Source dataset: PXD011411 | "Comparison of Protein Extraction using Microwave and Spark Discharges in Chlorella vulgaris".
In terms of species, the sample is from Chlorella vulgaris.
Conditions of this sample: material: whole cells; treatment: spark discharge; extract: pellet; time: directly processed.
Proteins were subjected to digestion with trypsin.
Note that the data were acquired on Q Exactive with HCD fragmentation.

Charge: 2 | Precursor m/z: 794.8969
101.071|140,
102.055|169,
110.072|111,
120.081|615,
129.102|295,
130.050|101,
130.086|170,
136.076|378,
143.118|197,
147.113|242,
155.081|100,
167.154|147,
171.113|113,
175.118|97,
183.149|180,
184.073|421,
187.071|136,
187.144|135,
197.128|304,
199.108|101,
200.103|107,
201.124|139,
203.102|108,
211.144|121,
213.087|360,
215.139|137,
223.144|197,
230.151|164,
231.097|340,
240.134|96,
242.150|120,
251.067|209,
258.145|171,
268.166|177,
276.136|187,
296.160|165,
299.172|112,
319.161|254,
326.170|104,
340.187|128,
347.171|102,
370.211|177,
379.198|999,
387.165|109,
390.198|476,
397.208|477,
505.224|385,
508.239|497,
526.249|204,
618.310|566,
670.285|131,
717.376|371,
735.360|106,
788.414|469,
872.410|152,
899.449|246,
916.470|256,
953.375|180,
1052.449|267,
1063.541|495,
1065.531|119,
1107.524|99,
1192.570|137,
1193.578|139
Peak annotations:
Q immonium 101.07
E immonium 102.06
F immonium 120.08
y1-H2O 129.10
y1-NH3 130.09
AV-CO internal 143.12
y1 147.11
a2 155.08
AV internal 171.11
DA internal 187.07
LT-CO internal 187.14
LT-H2O internal 197.13
QA internal 200.10
TE-CO internal 203.10
TE-H2O internal 213.09
LT internal 215.14
TE internal 231.10
a3 268.17
FQ internal 276.14
b3 296.16
QAV internal 299.17
y3 319.16
FQA internal 347.17
b4-H2O 379.20
y4 390.20
b4 397.21
y5 505.22
b5-H2O 508.24
b5 526.25
y6 618.31
y7 717.38
y8 788.41
b8 872.41
y9-NH3 899.45
y9 916.47
y10 1063.54
y11 1192.57
y11 isotope 1193.58
Peptide call: (-17.03)-QALTEFQAVLDAGDK
Confidence: 99%
Other candidates: none close
Theoretical neutral mass: 1587.7781 Da
Mass error: +0.8 ppm
Intensity explained: 72%
Backbone bonds with an ion: 11 of 14
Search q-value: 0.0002
Organism: Chlorella vulgaris
Order not shown by the fragments: Q1-L3, G13-D14